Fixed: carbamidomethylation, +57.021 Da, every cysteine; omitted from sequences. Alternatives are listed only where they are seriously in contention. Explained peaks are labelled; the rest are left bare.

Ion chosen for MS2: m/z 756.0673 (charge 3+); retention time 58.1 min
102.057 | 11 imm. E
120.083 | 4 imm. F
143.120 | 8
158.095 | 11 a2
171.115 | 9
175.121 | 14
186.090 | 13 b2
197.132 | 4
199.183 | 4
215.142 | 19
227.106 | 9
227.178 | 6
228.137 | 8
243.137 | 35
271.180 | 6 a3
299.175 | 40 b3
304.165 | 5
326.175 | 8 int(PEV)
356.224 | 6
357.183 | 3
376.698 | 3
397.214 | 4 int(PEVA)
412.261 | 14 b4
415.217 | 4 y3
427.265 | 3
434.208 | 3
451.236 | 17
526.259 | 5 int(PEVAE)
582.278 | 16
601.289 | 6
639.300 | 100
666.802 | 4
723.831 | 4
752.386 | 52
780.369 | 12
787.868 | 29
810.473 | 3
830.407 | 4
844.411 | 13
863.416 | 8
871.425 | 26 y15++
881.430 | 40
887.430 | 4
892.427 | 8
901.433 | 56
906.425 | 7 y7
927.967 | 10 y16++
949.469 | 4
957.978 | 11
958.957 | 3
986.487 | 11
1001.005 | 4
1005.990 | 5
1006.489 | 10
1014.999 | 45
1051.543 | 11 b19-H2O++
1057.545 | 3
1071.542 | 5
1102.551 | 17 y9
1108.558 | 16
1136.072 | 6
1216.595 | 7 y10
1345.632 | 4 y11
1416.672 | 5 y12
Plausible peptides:
1. NALILPEVAENPVSEFQHMK, 99%
Mods: none
Calculated mass: 2265.1464 Da
Precursor mass error: +14.9 ppm
Matched intensity: 24%
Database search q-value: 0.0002
Observed mass: 2265.180 Da
Order taken from the database: N1-A2, P6-V8, P12-V13, S14-Q17, H18-K20

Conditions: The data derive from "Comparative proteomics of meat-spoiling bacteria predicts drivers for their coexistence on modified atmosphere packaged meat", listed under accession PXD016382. Recorded for this sample: material: bacterial cells; medium: meat simulation medium; time: exponential growth phase. The sample was digested using trypsin. The instrument was Q Exactive HF-X, and the fragmentation method was HCD.